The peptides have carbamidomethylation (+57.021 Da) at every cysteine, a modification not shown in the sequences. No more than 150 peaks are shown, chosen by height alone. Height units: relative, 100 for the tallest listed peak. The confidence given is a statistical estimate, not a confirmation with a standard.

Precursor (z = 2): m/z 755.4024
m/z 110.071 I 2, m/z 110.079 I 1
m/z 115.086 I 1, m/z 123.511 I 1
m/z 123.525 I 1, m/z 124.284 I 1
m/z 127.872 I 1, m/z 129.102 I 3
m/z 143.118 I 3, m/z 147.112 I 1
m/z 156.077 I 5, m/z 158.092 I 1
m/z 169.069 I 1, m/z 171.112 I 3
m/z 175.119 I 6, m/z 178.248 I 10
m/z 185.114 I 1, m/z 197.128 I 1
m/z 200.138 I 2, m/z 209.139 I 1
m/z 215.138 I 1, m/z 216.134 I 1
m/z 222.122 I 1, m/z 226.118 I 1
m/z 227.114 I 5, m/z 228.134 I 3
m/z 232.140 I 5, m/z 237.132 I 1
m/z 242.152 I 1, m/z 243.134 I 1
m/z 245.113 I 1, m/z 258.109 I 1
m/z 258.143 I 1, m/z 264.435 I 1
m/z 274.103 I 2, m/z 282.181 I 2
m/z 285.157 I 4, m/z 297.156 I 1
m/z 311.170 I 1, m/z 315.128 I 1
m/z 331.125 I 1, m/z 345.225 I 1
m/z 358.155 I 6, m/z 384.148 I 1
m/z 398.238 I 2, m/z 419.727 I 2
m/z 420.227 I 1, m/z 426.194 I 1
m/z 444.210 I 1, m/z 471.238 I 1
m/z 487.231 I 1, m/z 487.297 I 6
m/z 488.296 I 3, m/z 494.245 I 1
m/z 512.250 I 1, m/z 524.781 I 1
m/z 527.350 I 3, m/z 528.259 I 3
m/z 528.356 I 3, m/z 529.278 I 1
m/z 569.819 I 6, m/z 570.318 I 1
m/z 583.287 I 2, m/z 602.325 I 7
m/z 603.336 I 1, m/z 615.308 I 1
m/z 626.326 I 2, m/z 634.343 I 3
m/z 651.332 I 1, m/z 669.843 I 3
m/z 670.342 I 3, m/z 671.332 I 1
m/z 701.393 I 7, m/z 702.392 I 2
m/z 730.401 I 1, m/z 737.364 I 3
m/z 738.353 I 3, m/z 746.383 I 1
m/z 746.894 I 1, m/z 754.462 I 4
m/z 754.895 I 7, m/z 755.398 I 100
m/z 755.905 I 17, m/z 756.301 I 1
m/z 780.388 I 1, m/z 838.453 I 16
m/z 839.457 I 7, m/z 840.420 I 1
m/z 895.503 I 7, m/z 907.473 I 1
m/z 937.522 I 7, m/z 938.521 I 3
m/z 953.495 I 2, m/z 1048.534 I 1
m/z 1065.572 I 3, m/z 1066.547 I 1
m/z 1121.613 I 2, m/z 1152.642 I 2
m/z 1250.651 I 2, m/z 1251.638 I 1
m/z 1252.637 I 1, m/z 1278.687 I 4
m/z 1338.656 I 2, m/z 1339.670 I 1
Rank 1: LEESRPQLPVEGR
How sure: 90%
Close rivals: none found
PTMs: none
Mass error: -3.0 ppm
Intensity explained: 11%
Bond coverage: 7 of 12
Residues whose order the peaks leave open: L1-E2, S4-R5, P6-Q7, P9-E11
Identified fragments:
- 175.12: y1
- 232.14: y2
- 895.50: y8
- 569.82: y10^2
- 634.34: y11^2
- 243.13: b2
- 615.31: b5
- 840.42: b7
- 953.50: b8
- 158.09: y1-NH3
- 1121.61: y10-NH3
- 1250.65: y11-NH3
- 215.14: a2
- 570.32: y10^2 13C
Another precursor seems to contribute: GLSGEQVHVDAAAVR, charge 2, m/z 754.89; its peaks: b2 171.11, b3 258.14, y3 345.23, b5 444.21, y5 487.30, y6 602.33, b7 671.33, y7 701.39, y8 838.45, y9 937.52, y12 1251.64

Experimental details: The analysed material came from Moorella thermoacetica ATCC 39073. Sample conditions: strain: ATCC 39073. For digestion, trypsin was used. Precursors were fragmented using HCD; instrument: Orbitrap Fusion Lumos.